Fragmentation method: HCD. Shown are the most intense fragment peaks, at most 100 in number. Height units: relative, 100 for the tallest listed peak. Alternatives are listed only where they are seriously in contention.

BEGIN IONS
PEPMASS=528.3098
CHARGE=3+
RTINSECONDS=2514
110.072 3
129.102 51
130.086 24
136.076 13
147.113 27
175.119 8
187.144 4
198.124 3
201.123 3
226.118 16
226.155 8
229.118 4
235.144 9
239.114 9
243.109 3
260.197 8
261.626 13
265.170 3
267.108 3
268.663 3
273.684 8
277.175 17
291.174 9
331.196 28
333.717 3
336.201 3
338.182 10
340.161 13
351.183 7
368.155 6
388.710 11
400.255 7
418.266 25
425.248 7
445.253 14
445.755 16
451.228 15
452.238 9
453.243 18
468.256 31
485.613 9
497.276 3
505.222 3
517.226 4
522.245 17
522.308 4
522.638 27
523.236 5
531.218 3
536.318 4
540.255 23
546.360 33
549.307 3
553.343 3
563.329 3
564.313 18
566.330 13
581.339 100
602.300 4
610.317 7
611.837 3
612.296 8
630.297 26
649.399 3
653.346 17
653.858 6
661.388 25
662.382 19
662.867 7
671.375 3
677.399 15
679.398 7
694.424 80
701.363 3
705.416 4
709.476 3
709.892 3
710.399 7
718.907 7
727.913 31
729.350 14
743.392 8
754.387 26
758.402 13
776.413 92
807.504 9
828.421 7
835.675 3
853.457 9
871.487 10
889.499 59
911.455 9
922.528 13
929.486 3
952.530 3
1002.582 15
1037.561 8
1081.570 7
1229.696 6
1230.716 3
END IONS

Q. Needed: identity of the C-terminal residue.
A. K (lysine).

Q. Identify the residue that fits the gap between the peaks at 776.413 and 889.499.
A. The gap is 113.086, which matches leucine or isoleucine (L/I), residue mass 113.084.

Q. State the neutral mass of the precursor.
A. (m/z − 1.00728) × 3 = 1581.908 Da.

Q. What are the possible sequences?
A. KPQNLLIDDKGTIK - confident, 99%

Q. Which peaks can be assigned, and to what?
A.
147.113: y1
260.197: y2
418.266: y4
546.360: y5
273.684: y5^2
661.388: y6
331.196: y6^2
776.413: y7
388.710: y7^2
889.499: y8
445.253: y8^2
1002.582: y9
727.913: y13^2
485.613: y13^3
226.155: b2
468.256: b4
581.339: b5
291.174: b5^2
694.424: b6
807.504: b7
922.528: b8
1037.561: b9
611.837: b11^2
718.907: b13^2
129.102: y1-18
130.086: y1-17
400.255: y4-18
201.123: y4-17^2
265.170: y5-17^2
758.402: y7-18
871.487: y8-18
336.201: b3-18
451.228: b4-17
226.118: b4-17^2
563.329: b5-18
564.313: b5-17
677.399: b6-17
653.858: b12-17^2
710.399: b13-17^2
553.343: a5
522.308: precursor-18^3
522.638: precursor-17^3
229.118: int. ID
243.109: int. QN
340.161: int. PQN
453.243: int. PQNL
566.330: int. PQNLL